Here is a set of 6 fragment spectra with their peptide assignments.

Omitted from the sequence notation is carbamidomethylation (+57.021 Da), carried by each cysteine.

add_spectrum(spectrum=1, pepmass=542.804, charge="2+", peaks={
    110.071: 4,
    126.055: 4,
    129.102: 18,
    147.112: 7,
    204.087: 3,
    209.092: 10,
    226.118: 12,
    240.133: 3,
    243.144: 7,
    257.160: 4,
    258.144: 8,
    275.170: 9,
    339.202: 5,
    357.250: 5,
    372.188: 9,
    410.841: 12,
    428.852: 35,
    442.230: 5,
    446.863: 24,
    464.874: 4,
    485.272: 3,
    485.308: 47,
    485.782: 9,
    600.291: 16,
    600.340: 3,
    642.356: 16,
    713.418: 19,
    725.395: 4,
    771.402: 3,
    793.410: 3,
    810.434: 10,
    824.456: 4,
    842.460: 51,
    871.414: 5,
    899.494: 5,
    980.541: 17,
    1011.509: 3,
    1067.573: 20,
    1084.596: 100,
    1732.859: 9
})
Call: TVNGLEPVQK 90%
Explained intensity: 36%; Residues the ladder does not order: T1-G4, E6-V8
Ion assignments: 147.112 -> y1 +K, 275.170 -> y2 +Q, 600.340 -> y5 +EPV, 713.418 -> y6 +L, 372.188 -> b4, 485.272 -> b5 +L, 810.434 -> b8 +EPV, 129.102 -> y1-18, 257.160 -> y2-18, 258.144 -> y2-17, 793.410 -> b8-17, 1084.596 -> prec

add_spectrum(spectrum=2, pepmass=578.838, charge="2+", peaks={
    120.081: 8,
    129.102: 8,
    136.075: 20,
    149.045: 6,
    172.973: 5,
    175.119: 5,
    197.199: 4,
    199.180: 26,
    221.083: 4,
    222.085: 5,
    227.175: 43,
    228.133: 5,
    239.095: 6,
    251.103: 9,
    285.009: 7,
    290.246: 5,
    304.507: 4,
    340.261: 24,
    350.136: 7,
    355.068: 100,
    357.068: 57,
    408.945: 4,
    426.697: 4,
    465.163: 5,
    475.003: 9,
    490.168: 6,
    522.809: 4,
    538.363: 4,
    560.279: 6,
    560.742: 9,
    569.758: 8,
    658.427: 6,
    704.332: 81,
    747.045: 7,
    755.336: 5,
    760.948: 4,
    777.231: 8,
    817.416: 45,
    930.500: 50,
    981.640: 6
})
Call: IIIIGSVNGDR 99%
Explained intensity: 44%; Residues the ladder does not order: G5-S6, V7-D10
Ion assignments: 175.119 -> y1 +R, 560.279 -> y5, 704.332 -> y7 +GS, 817.416 -> y8 +I, 930.500 -> y9 +I, 227.175 -> b2 +II, 340.261 -> b3 +I, 199.180 -> a2

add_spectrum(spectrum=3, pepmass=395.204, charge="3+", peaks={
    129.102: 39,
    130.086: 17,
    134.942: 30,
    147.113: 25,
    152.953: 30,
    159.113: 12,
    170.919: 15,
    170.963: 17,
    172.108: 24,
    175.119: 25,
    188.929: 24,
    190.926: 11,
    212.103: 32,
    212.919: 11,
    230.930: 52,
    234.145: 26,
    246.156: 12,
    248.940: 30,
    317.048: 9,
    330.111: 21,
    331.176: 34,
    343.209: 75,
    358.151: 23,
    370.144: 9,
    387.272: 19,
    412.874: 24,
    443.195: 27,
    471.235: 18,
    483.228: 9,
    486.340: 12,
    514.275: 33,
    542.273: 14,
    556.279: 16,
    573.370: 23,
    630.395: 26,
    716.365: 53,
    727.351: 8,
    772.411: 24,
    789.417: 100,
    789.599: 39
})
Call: GYHLAQGNAPR 90% or GYHLAQGNPAR 5%
Explained intensity: 21%; Residues the ladder does not order: G1-H3, A9-P10
Ion assignments for the first candidate: 175.119 -> y1 +R, 343.209 -> y3 +AP, 172.108 -> y3^2+, 514.275 -> y5 +GN, 358.151 -> b3 +GYH, 471.235 -> b4 +L, 542.273 -> b5 +A, 727.351 -> b7 +QG

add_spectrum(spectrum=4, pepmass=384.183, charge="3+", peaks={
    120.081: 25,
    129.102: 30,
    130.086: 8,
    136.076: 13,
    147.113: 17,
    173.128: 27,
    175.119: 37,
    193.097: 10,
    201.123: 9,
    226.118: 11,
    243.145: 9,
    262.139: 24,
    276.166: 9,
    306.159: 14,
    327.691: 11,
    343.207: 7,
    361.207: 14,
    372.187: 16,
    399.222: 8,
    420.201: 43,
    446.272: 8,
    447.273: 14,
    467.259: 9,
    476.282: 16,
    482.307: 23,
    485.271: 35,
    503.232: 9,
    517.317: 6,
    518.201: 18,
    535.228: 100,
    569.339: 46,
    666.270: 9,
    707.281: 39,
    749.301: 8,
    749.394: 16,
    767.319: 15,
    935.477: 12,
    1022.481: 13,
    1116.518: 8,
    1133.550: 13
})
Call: NKELMDNMR 99%
Explained intensity: 40%; Residues the ladder does not order: N1-K2
Ion assignments: 175.119 -> y1 +R, 306.159 -> y2 +M, 420.201 -> y3 +N, 535.228 -> y4 +D, 666.270 -> y5 +M, 243.145 -> b2 +NK, 372.187 -> b3 +E, 485.271 -> b4 +L, 518.201 -> y4-17, 226.118 -> b2-17, 467.259 -> b4-18

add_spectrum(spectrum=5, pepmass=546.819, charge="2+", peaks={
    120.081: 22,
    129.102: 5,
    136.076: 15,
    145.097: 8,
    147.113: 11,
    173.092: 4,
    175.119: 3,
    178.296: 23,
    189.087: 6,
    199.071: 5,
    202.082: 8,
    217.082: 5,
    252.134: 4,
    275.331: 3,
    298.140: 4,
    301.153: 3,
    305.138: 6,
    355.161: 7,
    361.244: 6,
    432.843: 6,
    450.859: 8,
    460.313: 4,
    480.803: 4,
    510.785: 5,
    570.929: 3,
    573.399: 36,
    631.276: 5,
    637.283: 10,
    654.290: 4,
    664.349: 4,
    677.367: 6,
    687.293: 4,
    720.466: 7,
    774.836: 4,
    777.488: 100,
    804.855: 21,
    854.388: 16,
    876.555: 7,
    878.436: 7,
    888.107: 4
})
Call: ESVGFLVTIK 99%
Explained intensity: 54%; Residues the ladder does not order: E1-S2, T8-I9
Ion assignments: 147.113 -> y1 +K, 361.244 -> y3 +TI, 460.313 -> y4 +V, 573.399 -> y5 +L, 720.466 -> y6 +F, 777.488 -> y7 +G, 876.555 -> y8 +V, 217.082 -> b2 +ES, 129.102 -> y1-18, 199.071 -> b2-18, 298.140 -> b3-18, 355.161 -> b4-18, 189.087 -> a2, 120.081 -> imm F

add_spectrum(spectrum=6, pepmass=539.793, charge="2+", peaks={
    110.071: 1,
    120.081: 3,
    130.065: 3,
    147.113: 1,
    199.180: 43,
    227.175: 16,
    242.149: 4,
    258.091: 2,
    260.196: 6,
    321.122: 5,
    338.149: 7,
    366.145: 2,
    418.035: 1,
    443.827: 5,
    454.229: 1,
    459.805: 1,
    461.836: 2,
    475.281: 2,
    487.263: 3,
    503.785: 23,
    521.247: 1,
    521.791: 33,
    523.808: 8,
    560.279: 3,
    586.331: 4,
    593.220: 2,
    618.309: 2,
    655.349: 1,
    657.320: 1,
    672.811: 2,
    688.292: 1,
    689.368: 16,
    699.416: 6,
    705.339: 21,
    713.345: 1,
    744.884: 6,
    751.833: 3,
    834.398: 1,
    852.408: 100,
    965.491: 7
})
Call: LLFSQDDIK 99%
Explained intensity: 57%; Residues the ladder does not order: Q5-D7
Ion assignments: 147.113 -> y1 +K, 260.196 -> y2 +I, 618.309 -> y5 +QDD, 705.339 -> y6 +S, 852.408 -> y7 +F, 965.491 -> y8 +L, 227.175 -> b2 +LL, 834.398 -> y7-18, 199.180 -> a2, 120.081 -> imm F

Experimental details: The digest was prepared with trypsin. The mass spectrometer used for acquisition was Orbitrap Fusion Lumos. Multiply charged fragments may be listed at their singly charged m/z, since the data were charge-deconvoluted.